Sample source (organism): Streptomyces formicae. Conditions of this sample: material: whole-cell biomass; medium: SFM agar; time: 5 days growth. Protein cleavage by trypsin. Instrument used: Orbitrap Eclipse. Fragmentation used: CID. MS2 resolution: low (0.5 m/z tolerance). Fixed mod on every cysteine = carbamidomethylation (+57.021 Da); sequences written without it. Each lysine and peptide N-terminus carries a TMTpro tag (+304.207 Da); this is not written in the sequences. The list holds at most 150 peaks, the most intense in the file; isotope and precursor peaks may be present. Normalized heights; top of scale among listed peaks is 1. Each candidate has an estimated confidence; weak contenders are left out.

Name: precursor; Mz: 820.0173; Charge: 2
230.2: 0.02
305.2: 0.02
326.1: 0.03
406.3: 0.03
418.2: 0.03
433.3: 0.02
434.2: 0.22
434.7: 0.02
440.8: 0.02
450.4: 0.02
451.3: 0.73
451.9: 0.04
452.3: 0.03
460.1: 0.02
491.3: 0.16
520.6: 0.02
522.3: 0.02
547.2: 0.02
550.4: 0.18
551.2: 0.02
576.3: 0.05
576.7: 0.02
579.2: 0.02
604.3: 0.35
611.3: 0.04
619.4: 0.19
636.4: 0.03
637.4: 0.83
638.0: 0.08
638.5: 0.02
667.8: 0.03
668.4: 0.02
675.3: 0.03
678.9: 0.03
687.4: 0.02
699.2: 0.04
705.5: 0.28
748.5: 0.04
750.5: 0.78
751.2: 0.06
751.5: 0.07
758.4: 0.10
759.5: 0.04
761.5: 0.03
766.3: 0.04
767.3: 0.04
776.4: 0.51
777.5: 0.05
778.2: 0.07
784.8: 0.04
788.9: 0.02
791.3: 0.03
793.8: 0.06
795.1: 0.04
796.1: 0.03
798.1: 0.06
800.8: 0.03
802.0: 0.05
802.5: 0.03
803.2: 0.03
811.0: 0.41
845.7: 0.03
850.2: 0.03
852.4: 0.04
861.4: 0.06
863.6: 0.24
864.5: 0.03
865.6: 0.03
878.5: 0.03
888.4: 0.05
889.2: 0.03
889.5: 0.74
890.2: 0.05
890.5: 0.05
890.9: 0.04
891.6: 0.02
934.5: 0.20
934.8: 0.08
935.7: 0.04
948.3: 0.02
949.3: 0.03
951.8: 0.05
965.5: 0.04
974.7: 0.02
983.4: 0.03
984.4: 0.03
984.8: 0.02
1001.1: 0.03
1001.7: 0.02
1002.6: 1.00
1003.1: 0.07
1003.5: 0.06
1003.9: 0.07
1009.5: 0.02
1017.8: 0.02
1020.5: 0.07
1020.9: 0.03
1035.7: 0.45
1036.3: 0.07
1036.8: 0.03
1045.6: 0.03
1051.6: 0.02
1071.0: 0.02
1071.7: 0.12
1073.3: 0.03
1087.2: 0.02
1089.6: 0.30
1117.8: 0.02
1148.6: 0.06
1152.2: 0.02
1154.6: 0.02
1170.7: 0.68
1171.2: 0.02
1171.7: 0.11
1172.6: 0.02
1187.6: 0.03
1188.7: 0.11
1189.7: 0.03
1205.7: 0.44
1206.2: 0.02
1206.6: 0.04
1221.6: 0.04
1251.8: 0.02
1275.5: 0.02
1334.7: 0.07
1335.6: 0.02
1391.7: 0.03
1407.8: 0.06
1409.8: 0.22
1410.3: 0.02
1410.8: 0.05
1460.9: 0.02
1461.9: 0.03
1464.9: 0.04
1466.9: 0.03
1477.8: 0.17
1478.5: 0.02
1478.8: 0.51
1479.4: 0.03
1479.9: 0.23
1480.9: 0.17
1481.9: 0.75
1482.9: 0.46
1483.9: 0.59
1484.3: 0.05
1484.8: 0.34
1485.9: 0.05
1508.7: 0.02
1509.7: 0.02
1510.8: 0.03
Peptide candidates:
  EGLTAIISVK, 0.99
Modifications: only the fixed ones; Calculated mass: 1638.0213 Da; Bonds covered: 9 of 9; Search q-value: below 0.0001; Protein's organism: Streptomyces formicae; Neutral mass: 1638.020 Da; Residues whose order the peaks leave open: none
Ions assigned: [(406.3, "a1"), (433.3, "y1-H2O"), (434.2, "b1"), (451.3, "y1"), (491.3, "b2"), (550.4, "y2"), (551.2, "y2 M+1"), (576.3, "a3"), (604.3, "b3"), (619.4, "y3-H2O"), (637.4, "y3"), (705.5, "b4"), (750.5, "y4"), (758.4, "b5-H2O"), (759.5, "b5-H2O M+1"), (776.4, "b5"), (777.5, "b5 M+1"), (811.0, "prec-H2O++"), (863.6, "y5"), (864.5, "y5 M+1"), (889.5, "b6"), (934.5, "y6"), (1002.6, "b7"), (1035.7, "y7"), (1071.7, "b8-H2O"), (1089.6, "b8"), (1148.6, "y8"), (1170.7, "b9-H2O"), (1188.7, "b9"), (1189.7, "b9 M+1"), (1205.7, "y9")]